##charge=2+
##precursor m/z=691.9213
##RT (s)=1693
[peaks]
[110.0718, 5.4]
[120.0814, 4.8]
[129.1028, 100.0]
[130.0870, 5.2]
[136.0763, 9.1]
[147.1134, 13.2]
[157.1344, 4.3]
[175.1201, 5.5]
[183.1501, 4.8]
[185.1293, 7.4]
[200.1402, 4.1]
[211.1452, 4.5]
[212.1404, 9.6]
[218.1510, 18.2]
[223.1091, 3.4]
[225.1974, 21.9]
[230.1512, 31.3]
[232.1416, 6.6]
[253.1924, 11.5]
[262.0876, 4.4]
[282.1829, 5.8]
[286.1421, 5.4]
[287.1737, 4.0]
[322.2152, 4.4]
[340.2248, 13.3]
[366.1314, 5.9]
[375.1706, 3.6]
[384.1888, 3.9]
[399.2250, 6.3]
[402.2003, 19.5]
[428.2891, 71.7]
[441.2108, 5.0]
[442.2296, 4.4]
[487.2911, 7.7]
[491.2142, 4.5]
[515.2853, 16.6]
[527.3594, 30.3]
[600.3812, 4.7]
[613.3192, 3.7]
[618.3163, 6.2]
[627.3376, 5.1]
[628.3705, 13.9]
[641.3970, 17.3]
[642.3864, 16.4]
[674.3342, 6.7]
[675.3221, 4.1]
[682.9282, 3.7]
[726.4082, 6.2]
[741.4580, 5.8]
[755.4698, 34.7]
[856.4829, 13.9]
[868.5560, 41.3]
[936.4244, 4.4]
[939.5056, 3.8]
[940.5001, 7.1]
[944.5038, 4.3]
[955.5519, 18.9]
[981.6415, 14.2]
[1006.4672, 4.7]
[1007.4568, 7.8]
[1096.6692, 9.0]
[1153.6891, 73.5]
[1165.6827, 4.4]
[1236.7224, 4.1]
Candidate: TKGDIILDVPLAK - very high
Modifications: none
Monoisotopic mass: 1381.8181 Da
Precursor mass error: +7.2 ppm
Explained intensity: 77%
Bonds covered: 11 of 12
Species: Nitratidesulfovibrio vulgaris
Order not shown by the fragments: P10-L11
What each peak is: {"147.11": "y1", "218.15": "y2", "428.29": "y4", "527.36": "y5", "642.39": "y6", "755.47": "y7", "868.56": "y8", "981.64": "y9", "1096.67": "y10", "1153.69": "y11", "641.40": "y12^2", "230.15": "b2", "287.17": "b3", "402.20": "b4", "515.29": "b5", "628.37": "b6", "741.46": "b7", "856.48": "b8", "955.55": "b9", "1165.68": "b11", "1236.72": "b12", "129.10": "y1-18", "130.09": "y1-17", "200.14": "y2-18", "212.14": "b2-18", "384.19": "b4-18", "487.29": "a5", "157.13": "LA-28 internal", "183.15": "PL-28 internal", "185.13": "LA internal", "211.15": "PL internal", "282.18": "PLA internal", "286.14": "GDI internal", "399.23": "GDII internal"}

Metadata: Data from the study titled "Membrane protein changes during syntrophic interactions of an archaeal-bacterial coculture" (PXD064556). Species in the dataset: Nitratidesulfovibrio vulgaris str. Hildenborough and Methanococcus maripaludis S2. The sample: material: whole cells; medium: CCMA medium, anaerobic, 37 °C; time: stationary phase. Proteins were cut into peptides with trypsin. Recorded with HCD fragmentation (instrument: Orbitrap Exploris 480).